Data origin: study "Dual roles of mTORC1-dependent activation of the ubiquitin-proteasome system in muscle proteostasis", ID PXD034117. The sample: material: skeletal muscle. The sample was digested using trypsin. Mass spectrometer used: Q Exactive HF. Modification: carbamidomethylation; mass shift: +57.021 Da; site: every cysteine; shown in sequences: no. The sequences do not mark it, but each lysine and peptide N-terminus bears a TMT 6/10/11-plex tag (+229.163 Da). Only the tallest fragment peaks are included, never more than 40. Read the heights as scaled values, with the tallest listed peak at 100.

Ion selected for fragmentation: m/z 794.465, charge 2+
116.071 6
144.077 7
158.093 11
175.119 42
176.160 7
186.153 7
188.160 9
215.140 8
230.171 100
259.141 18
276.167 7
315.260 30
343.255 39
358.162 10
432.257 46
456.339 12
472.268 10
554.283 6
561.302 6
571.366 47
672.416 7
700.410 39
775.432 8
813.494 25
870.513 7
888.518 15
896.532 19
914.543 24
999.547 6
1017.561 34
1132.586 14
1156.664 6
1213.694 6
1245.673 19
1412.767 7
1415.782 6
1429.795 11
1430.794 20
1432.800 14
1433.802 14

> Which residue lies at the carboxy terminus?
R, that is, arginine.

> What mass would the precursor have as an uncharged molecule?
1586.915 Da, which is the difference m/z − 1.00728 multiplied by 2.

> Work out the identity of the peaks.
175.12 y1 +R, 276.17 y2 +T, 432.26 y4 +GV, 561.30 y5 +E, 775.43 y7 +TL, 888.52 y8 +L, 1017.56 y9 +E, 1132.59 y10 +D, 1245.67 y11 +L, 343.26 b1 +L, 456.34 b2 +L, 571.37 b3 +D, 700.41 b4 +E, 813.49 b5 +L, 914.54 b6 +T, 1156.66 b8 +LE, 1213.69 b9 +G, 158.09 y1-NH3, 259.14 y2-NH3, 870.51 y8-H2O, 999.55 y9-H2O, 896.53 b6-H2O, 315.26 a1, 672.42 a4, 215.14 internal LT, 358.16 internal LDE, 230.17 tag ion

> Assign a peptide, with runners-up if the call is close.
LLDELTLEGVTR 0.99